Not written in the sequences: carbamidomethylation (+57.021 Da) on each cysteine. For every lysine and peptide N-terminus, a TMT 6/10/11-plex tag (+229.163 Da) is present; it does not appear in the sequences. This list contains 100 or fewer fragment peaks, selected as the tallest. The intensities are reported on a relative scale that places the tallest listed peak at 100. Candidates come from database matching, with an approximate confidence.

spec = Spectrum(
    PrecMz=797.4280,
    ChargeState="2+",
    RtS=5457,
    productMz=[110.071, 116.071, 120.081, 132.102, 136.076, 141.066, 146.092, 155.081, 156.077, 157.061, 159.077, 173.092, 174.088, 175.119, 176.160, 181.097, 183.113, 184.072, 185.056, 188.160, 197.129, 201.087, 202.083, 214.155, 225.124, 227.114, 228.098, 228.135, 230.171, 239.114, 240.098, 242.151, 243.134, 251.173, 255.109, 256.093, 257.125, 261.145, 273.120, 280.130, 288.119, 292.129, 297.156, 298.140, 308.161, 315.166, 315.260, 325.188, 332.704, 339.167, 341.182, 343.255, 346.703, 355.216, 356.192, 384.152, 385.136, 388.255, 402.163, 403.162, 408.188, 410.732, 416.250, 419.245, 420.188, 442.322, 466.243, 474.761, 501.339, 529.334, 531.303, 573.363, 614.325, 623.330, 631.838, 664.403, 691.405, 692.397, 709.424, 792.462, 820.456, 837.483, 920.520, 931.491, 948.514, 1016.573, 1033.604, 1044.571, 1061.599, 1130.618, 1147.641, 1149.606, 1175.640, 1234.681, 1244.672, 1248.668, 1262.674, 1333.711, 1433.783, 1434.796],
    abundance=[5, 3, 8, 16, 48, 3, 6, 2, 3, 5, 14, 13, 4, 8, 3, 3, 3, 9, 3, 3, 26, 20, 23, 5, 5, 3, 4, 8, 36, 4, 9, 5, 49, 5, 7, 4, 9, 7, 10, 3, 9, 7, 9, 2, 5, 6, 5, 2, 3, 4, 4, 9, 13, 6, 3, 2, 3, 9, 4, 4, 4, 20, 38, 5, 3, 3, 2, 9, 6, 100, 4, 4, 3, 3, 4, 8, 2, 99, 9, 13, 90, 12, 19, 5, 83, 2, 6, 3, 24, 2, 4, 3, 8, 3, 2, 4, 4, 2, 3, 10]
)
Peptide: WLYQQLNSAEL
P(correct): 0.99
Runners-up: none close
Modifications: only the fixed ones; Elemental formula: C71[13C]4H113N16[15N]O21; Theoretical neutral mass: 1592.8401 Da; Precursor error: +0.8 ppm; Matched intensity: 75%; Bond coverage: 10 of 10; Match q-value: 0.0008; Order taken from the database: none
What each peak is: 132.102 y1, 261.145 y2, 416.250 b1, 529.334 b2, 692.397 b3, 820.456 b4, 948.514 b5, 1061.599 b6, 1175.640 b7, 1262.674 b8, 1333.711 b9, 243.134 y2-H2O, 931.491 b5-NH3, 1044.571 b6-NH3, 1244.672 b8-H2O, 388.255 a1, 501.339 a2, 664.403 a3, 792.462 a4, 920.520 a5, 1033.604 a6, 1147.641 a7, 1234.681 a8, 141.066 int SA-H2O, 159.077 int SA, 173.092 int AE-CO, 174.088 int NS-CO, 184.072 int NS-H2O, 201.087 int AE, 202.083 int NS, 214.155 int QL-CO, 228.135 int LN, 242.151 int QL, 255.109 int NSA-H2O, 257.125 int QQ, 273.120 int NSA, 288.119 int SAE, 292.129 int YQ, 297.156 int LNS-H2O, 315.166 int LNS, 356.192 int QLN, 402.163 int NSAE, 420.188 int YQQ, 136.076 imm(Y), 230.171 whole tag

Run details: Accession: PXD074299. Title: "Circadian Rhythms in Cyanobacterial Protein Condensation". The specimen is from Synechococcus elongatus PCC 7942 = FACHB-805. The sample: strain: PCC 7942; time: dawn; extract: soluble supernatant fraction. Enzymatic digestion was performed using trypsin. Mass spectrometer: Orbitrap Fusion Lumos. Fragmentation method: HCD.